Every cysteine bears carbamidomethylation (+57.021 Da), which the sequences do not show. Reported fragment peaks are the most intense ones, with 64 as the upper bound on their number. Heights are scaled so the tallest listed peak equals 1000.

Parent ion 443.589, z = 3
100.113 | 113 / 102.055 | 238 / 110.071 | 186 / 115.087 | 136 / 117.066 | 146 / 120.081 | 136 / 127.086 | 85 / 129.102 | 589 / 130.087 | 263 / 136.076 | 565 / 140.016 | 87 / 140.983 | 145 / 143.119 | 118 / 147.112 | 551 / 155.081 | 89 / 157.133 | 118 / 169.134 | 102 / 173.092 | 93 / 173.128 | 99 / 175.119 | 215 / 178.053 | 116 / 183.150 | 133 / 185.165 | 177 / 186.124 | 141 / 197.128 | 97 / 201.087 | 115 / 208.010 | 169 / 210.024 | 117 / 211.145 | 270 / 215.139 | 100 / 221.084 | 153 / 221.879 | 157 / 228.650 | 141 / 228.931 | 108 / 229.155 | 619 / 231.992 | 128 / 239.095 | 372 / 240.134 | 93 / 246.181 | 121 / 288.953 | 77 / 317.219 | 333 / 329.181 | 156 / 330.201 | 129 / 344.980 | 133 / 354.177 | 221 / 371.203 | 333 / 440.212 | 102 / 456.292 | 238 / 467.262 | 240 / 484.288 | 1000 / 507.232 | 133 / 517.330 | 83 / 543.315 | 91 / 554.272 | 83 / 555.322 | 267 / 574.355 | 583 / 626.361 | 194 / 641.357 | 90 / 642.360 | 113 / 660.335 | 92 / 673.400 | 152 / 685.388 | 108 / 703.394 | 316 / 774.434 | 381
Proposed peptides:
  KAGNIAAEGSIAVK | 99%
Formula: C57H101N17O19; Monoisotopic mass: 1327.7460 Da; Bond coverage: 9 of 13; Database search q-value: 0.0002
Fragment matches: 147.112 -> y1, 246.181 -> y2, 317.219 -> y3, 517.330 -> y5, 574.355 -> y6, 703.394 -> y7, 774.434 -> y8, 371.203 -> b4, 484.288 -> b5, 555.322 -> b6, 626.361 -> b7, 129.102 -> y1-H2O, 130.087 -> y1-NH3, 229.155 -> y2-NH3, 685.388 -> y7-H2O, 240.134 -> b3-NH3, 120.081 -> b3-H2O 2+, 354.177 -> b4-NH3, 467.262 -> b5-NH3, 456.292 -> a5, 173.092 -> internal-AE-CO, 201.087 -> internal-AE, 329.181 -> internal-GSIA, 102.055 -> imm. E

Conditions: Digestion: trypsin. The mass spectrometer used for acquisition was Orbitrap Fusion. The software merged each recognised isotope cluster into one peak at charge 1.